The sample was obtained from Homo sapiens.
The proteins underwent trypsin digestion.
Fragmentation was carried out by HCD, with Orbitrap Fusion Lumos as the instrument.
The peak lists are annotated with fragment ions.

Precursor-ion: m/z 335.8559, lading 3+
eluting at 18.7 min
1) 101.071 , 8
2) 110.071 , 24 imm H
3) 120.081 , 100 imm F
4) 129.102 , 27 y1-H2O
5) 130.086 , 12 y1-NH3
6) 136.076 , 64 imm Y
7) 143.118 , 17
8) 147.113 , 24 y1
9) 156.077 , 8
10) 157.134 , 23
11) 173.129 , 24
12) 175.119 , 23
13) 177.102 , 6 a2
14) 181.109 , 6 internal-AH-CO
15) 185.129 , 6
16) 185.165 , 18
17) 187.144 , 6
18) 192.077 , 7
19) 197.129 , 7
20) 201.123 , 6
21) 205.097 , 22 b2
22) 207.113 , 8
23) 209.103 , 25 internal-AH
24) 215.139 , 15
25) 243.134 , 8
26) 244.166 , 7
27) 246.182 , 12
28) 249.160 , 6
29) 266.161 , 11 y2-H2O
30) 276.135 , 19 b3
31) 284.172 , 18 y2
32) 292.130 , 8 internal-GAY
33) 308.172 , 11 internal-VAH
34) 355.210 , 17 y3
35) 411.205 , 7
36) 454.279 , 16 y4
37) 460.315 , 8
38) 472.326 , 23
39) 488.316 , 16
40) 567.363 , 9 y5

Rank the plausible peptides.
FGAYLVAHK
Conf.: 99%

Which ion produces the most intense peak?
mz=120.081; ion=imm F; description=the immonium ion of phenylalanine

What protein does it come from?
ATP-dependent translocase ABCB1 (ABCB1, P08183), residues 959 to 967.